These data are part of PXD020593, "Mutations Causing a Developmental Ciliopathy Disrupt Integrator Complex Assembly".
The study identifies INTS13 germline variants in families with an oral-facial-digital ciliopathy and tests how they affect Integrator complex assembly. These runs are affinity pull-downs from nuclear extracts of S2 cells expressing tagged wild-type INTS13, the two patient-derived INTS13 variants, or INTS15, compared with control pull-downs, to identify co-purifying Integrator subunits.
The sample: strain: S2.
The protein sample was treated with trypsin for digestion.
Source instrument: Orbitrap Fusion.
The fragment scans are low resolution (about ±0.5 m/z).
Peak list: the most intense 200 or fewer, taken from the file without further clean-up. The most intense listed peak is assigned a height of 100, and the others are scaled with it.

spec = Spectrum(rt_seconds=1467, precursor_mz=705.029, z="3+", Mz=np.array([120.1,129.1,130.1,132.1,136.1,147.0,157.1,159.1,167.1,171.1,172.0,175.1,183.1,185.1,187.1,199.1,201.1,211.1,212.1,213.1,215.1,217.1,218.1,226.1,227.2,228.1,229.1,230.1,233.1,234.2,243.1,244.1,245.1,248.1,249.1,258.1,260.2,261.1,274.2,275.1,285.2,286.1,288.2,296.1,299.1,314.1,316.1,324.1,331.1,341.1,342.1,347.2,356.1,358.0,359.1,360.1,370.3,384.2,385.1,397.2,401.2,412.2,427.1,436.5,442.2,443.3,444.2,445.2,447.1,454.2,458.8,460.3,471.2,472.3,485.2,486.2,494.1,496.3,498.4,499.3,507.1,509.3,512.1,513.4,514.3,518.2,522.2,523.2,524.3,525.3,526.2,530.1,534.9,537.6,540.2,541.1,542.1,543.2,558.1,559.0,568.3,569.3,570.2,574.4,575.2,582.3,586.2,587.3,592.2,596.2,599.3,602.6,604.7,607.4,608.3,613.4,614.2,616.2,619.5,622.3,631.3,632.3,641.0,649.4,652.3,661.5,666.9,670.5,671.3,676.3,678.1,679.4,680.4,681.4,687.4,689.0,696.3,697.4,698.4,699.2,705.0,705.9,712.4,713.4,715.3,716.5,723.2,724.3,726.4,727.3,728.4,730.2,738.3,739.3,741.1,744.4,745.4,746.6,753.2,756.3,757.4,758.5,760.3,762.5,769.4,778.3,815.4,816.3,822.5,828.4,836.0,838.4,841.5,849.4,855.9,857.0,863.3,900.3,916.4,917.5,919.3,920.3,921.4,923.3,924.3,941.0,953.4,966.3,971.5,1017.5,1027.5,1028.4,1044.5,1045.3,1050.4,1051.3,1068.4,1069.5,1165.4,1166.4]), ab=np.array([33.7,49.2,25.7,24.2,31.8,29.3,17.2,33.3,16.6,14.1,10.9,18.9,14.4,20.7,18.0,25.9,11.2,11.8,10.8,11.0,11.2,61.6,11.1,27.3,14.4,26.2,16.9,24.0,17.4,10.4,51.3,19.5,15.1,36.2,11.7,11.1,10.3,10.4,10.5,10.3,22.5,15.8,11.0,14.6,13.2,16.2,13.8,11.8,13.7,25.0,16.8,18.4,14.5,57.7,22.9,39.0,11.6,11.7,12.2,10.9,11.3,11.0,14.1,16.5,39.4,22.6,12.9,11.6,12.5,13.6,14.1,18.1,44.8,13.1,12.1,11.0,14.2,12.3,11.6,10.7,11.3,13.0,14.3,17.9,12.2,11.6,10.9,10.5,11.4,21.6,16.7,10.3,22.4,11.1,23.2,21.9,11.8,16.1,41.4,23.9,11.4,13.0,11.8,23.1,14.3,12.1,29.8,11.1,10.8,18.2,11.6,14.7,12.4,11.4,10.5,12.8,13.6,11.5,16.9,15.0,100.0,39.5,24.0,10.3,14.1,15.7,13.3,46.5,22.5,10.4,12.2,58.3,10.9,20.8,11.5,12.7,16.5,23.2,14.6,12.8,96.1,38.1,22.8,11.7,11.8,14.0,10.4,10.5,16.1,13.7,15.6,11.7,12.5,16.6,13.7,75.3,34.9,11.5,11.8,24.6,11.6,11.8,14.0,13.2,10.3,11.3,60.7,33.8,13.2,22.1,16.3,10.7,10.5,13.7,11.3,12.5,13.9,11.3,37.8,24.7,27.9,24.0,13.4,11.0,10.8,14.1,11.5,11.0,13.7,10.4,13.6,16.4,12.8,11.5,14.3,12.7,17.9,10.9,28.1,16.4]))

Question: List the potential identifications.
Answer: NQDLSPTPSEQTAIGNLVTK
ID confidence: 0.99

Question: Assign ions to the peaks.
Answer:
m/z 147.0: y1
m/z 248.1: y2
m/z 347.2: y3
m/z 460.3: y4
m/z 631.3: y6
m/z 744.4: y7
m/z 815.4: y8
m/z 916.4: y9
m/z 1044.5: y10
m/z 679.4: y13++
m/z 243.1: b2
m/z 358.0: b3
m/z 471.2: b4
m/z 558.1: b5
m/z 756.3: b7
m/z 129.1: y1-H2O
m/z 540.2: b5-H2O
m/z 738.3: b7-H2O
m/z 215.1: a2
m/z 472.3: b4 isotope
m/z 632.3: y6 isotope
m/z 745.4: y7 isotope
m/z 757.4: b7 isotope
m/z 816.3: y8 isotope
m/z 917.5: y9 isotope

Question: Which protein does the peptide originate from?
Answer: Interleukin enhancer-binding factor 2 homolog (CG5641, Q9VG73, Drosophila melanogaster), residues 61 to 80.

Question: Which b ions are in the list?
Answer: b2, b3, b4, b5 and b7.

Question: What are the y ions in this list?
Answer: y1, y2, y3, y4, y6, y7, y8, y9, y10 and y13.